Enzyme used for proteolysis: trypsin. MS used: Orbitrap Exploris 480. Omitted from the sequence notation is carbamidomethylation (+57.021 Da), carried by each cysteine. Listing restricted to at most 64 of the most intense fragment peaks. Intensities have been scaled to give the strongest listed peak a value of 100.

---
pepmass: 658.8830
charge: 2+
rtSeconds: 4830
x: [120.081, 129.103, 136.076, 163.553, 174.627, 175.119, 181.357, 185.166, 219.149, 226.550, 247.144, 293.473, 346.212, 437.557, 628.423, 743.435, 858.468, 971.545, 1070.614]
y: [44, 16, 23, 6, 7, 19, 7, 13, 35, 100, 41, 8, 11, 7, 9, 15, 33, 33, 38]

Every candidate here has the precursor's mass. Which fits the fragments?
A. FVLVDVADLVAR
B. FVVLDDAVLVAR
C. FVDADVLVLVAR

Option B. How many b and y ions match? 5 for A, 8 for B and 3 for C.

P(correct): 0.99
Peak assignments:
175.119	y1
628.423	y6
743.435	y7
858.468	y8
971.545	y9
1070.614	y10
247.144	b2
346.212	b3
219.149	a2
120.081	F immonium